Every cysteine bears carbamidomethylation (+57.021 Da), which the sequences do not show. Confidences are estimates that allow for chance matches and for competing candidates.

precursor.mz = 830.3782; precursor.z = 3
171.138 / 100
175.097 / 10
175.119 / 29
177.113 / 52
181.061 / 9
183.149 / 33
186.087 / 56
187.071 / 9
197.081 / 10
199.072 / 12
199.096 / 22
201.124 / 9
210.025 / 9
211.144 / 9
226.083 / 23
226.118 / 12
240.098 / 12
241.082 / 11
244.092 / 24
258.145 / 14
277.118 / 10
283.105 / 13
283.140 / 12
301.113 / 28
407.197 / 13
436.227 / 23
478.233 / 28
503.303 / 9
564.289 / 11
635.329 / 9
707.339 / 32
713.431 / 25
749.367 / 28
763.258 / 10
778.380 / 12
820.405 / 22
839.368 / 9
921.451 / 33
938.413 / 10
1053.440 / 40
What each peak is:
175.119 y(1)
436.227 y(3)
564.289 y(4)
635.329 y(5)
749.367 y(6)
820.405 y(7)
921.451 y(8)
244.092 b(2)
226.083 b(2)-H2O
Likeliest peptide: ENPIKFEGDFDFETANAQFNR
Assignment confidence: 0.90
Elemental formula: C111H157N29O37 | Monoisotopic mass: 2488.1295 Da | Matched intensity: 24% | Measured neutral mass: 2488.113 Da | Order not shown by the fragments: E1-N2, P3-E13, F19-N20

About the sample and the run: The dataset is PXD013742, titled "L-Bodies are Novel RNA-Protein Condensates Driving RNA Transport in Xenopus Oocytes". The specimen is from Xenopus laevis. Experimental condition: material: oocyte lysate, cross-linked, size-exclusion void-volume fractions; time: stage II oocyte. Protein digestion was performed with trypsin. Instrument used: Q Exactive.